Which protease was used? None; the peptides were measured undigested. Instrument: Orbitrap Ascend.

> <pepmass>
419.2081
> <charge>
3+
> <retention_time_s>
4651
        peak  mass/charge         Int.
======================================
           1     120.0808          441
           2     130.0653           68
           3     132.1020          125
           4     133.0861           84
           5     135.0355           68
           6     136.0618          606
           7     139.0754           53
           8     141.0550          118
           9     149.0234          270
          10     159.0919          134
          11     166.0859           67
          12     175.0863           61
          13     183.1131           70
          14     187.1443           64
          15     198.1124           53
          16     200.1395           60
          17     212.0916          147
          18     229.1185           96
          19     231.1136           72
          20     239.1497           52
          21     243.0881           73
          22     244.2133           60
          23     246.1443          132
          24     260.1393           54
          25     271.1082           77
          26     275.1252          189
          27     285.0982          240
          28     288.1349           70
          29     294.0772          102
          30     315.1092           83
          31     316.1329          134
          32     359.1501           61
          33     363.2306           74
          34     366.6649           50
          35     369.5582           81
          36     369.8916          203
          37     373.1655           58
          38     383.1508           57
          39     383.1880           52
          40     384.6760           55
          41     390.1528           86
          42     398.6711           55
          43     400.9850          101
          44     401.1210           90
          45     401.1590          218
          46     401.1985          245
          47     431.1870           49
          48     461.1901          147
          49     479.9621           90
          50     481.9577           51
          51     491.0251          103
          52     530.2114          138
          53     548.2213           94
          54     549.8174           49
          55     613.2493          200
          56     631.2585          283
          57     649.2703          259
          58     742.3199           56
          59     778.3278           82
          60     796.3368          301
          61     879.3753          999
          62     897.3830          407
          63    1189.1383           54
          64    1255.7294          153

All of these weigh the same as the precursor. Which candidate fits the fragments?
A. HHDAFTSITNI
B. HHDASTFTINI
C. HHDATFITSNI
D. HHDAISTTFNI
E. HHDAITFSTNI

B, namely HHDASTFTINI. How many b and y ions does each candidate match? 7 for A, 10 for B, 5 for C, 5 for D and 5 for E.

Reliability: 0.99
Fragment assignments: {"imm(F)": 120.0808, "y1": 132.1020, "y2-NH3": 229.1185, "y2": 246.1443, "b2": 275.1252, "b6-H2O(2+)": 316.1329, "b3": 390.1528, "b7(2+)": 398.6711, "b4": 461.1901, "b5-H2O": 530.2114, "b5": 548.2213, "b6-H2O": 631.2585, "b6": 649.2703, "b7-H2O": 778.3278, "b7": 796.3368, "b8-H2O": 879.3753, "b8": 897.3830}